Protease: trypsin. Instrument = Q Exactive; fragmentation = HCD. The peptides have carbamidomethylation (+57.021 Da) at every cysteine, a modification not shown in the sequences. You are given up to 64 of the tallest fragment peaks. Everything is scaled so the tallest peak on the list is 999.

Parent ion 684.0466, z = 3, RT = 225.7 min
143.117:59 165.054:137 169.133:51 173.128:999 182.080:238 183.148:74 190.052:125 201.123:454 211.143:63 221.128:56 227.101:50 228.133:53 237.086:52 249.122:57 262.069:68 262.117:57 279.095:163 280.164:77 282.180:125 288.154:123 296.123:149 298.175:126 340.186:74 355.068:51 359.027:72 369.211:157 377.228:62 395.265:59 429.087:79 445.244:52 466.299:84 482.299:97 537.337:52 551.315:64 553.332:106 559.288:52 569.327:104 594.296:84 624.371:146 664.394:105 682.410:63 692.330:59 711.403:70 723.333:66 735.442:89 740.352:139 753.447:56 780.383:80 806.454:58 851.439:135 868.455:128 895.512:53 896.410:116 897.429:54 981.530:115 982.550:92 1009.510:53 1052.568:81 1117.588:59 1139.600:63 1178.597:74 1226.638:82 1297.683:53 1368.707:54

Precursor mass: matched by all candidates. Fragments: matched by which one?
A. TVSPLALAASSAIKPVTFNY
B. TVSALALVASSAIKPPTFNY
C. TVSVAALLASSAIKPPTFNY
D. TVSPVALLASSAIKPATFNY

Candidate A. Matched b and y ions by option: 15 for A, 4 for B, 4 for C and 4 for D.

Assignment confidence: secure
What each peak is: 182.080 y(1); 296.123 y(2); 740.352 y(6); 868.455 y(7); 981.530 y(8); 1052.568 y(9); 1139.600 y(10); 1226.638 y(11); 1297.683 y(12); 1368.707 y(13); 201.123 b(2); 288.154 b(3); 569.327 b(6); 682.410 b(7); 753.447 b(8); 279.095 y(2)-NH3; 723.333 y(6)-NH3; 551.315 b(6)-H2O; 664.394 b(7)-H2O; 735.442 b(8)-H2O; 173.128 a(2); 183.148 PL-CO internal; 211.143 PL internal; 221.128 TF-CO internal; 249.122 TF internal; 262.117 FN internal; 280.164 SPL-H2O internal; 282.180 PLA internal; 298.175 SPL internal; 369.211 SPLA internal; 395.265 PLAL internal; 445.244 PVTF internal; 466.299 PLALA internal; 537.337 PLALAA internal; 559.288 PVTFN internal